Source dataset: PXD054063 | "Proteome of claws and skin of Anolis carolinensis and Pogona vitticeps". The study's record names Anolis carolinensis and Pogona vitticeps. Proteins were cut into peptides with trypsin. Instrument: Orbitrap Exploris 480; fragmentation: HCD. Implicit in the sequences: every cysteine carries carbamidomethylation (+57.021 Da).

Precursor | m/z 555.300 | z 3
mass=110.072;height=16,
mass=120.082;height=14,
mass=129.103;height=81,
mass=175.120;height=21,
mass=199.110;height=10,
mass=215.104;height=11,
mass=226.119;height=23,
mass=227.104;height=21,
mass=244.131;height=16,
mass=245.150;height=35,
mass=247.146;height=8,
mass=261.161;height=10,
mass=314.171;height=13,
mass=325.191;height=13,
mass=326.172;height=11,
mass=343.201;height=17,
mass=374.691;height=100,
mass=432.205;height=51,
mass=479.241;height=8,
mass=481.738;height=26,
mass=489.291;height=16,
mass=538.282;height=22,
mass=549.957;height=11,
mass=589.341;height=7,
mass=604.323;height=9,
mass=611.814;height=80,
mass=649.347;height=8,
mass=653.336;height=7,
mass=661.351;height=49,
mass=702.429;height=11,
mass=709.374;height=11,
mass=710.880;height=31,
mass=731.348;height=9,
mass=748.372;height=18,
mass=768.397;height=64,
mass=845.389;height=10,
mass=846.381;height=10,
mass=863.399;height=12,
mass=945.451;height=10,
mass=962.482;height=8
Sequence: KDVVFLVDGSDGTRR 0.99
PTMs: none; Explained intensity: 83%; Protein: Collagen alpha-3(VI) chain isoform X2 (COL6A3, A0A6J0UD58); Precursor neutral mass: 1662.878 Da; Stretches of unproven order: G9-S10, G12-R14
Matched peaks:
mass=110.072;height=16 [?],
mass=120.082;height=14 [F immonium],
mass=129.103;height=81 [?],
mass=175.120;height=21 [y1],
mass=199.110;height=10 [?],
mass=215.104;height=11 [internal DV],
mass=226.119;height=23 [b2-H2O],
mass=227.104;height=21 [b2-NH3],
mass=244.131;height=16 [b2],
mass=245.150;height=35 [y4(2+)],
mass=247.146;height=8 [internal VF],
mass=261.161;height=10 [internal FL],
mass=314.171;height=13 [internal DVV],
mass=325.191;height=13 [b3-H2O],
mass=326.172;height=11 [b3-NH3],
mass=343.201;height=17 [b3],
mass=374.691;height=100 [y7(2+)],
mass=432.205;height=51 [y8(2+)],
mass=479.241;height=8 [?],
mass=481.738;height=26 [y9(2+)],
mass=489.291;height=16 [y4],
mass=538.282;height=22 [y10(2+)],
mass=549.957;height=11 [?],
mass=589.341;height=7 [b5],
mass=604.323;height=9 [y5],
mass=611.814;height=80 [y11(2+)],
mass=649.347;height=8 [?],
mass=653.336;height=7 [?],
mass=661.351;height=49 [y12(2+)],
mass=702.429;height=11 [b6],
mass=709.374;height=11 [?],
mass=710.880;height=31 [y13(2+)],
mass=731.348;height=9 [y7-NH3],
mass=748.372;height=18 [y7],
mass=768.397;height=64 [y14(2+)],
mass=845.389;height=10 [y8-H2O],
mass=846.381;height=10 [y8-NH3],
mass=863.399;height=12 [y8],
mass=945.451;height=10 [y9-NH3],
mass=962.482;height=8 [y9]